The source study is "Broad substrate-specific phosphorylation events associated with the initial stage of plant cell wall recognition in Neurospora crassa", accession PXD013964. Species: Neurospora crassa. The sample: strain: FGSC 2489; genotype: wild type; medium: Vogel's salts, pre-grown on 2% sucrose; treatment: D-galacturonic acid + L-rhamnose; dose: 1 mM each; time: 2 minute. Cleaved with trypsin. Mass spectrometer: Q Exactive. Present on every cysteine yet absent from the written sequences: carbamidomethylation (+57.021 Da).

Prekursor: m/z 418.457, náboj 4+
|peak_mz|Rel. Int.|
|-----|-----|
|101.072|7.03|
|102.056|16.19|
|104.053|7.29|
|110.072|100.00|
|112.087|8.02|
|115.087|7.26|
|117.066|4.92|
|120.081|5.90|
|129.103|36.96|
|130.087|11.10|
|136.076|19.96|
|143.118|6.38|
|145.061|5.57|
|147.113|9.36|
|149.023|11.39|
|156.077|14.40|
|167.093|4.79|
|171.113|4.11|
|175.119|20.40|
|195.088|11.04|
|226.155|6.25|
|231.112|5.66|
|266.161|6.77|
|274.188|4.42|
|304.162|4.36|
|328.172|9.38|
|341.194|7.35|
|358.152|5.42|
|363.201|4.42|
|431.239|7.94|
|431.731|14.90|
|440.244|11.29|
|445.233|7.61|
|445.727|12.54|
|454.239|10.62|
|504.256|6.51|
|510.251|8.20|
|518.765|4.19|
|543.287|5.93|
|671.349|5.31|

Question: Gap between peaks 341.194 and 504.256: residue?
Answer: Observed 163.062, residue mass 163.063, matched to tyrosine (Y).

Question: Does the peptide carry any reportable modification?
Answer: None to report.

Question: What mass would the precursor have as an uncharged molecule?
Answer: 1669.799 Da, calculated as (m/z − 1.00728) × 4.

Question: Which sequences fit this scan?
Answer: {"QRKEEVHEMYGHK": "99%"}

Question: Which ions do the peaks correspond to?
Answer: 147.11 y1, 341.19 y3, 504.26 y4, 671.35 b5, 454.24 b7 2+, 518.77 b8 2+, 129.10 y1-H2O, 130.09 y1-NH3, 266.16 y2-H2O, 445.23 b7-H2O 2+, 445.73 b7-NH3 2+, 510.25 b8-NH3 2+, 101.07 a1, 167.09 int(GH-CO), 195.09 int(GH), 358.15 int(YGH), 543.29 int(RKEE), 102.06 Imm-E, 104.05 Imm-M, 110.07 Imm-H, 112.09 Imm-R-NH3, 136.08 Imm-Y

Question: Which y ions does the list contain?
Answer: y1, y3 and y4.

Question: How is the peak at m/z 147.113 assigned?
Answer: Ion y1 is the peak at m/z 147.113: the last residue (K), charge 1+.

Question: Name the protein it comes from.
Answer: Protein kinase C-like (NCU06544, P87253), residues 447 to 459.